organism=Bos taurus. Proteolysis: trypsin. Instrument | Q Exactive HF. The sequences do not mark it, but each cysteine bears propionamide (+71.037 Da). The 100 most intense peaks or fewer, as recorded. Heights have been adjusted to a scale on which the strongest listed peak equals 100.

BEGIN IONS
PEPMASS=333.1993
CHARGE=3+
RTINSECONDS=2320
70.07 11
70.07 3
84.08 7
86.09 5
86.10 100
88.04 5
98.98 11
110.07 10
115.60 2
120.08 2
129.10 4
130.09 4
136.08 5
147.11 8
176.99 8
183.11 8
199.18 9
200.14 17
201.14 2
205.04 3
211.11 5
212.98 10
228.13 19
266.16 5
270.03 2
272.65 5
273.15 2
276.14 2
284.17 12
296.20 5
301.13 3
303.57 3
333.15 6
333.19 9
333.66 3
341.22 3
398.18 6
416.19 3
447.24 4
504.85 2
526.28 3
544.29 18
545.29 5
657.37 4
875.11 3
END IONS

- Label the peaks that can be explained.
  147.11 [y(1)] | 284.17 [y(2)] | 447.24 [y(3)] | 544.29 [y(4)] | 272.65 [y(4)++] | 657.37 [y(5)] | 228.13 [b(2)] | 341.22 [b(3)] | 129.10 [y(1)-H2O] | 130.09 [y(1)-NH3] | 266.16 [y(2)-H2O] | 526.28 [y(4)-H2O] | 211.11 [b(2)-NH3] | 200.14 [a(2)] | 301.13 [int. YH] | 398.18 [int. PYH] | 70.07 [Imm-P] | 84.08 [Imm-K-NH3] | 86.10 [Imm-L/I] | 110.07 [Imm-H] | 136.08 [Imm-Y] | 201.14 [a(2) iso1] | 273.15 [y(4)++ iso1] | 545.29 [y(4) iso1]

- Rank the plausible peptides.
  LNLLPYHK
Probability: 99%

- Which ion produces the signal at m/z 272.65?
  The annotation at m/z 272.65 is y(4)++, which stands for the last 4 residues (PYHK), charge 2+.